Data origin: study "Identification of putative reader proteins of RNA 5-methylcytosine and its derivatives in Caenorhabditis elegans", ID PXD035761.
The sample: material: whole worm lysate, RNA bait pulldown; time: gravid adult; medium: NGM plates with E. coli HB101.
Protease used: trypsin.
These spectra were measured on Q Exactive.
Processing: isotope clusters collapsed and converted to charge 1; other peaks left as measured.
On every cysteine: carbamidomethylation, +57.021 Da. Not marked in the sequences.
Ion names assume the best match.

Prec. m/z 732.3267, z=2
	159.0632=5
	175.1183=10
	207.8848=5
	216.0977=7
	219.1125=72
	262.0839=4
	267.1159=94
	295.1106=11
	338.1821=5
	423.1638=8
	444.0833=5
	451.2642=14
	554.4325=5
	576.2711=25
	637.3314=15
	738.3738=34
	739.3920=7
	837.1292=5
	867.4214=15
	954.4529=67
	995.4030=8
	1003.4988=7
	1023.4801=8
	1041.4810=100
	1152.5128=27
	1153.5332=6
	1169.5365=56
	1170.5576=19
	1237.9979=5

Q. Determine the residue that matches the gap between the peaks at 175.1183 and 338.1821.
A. With a residue mass of 163.0633, tyrosine (Y) matches the gap of 163.0638.

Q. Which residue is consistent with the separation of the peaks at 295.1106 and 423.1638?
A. The observed gap, 128.0532, agrees with the residue mass of glutamine (Q), 128.0586.

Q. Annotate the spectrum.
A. y(1)+ at 175.1183 | QS internal at 216.0977 | a(2)+ at 267.1159 | b(2)+ at 295.1106 | y(2)+ at 338.1821 | b(3)+ at 423.1638 | y(3)+ at 451.2642 | y(10)-H2O++ at 576.2711 | y(5)+ at 637.3314 | y(6)+ at 738.3738 | y(7)+ at 867.4214 | y(8)+ at 954.4529 | y(9)-H2O+ at 1023.4801 | y(9)+ at 1041.4810 | y(10)-NH3+ at 1152.5128 | y(10)+ at 1169.5365

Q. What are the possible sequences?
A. YMQSSETADIYR
Confidence: 99%
Also possible: n/a

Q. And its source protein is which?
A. 26S proteasome non-ATPase regulatory subunit 3 (rpn-3, Q04908), residues 429 to 440.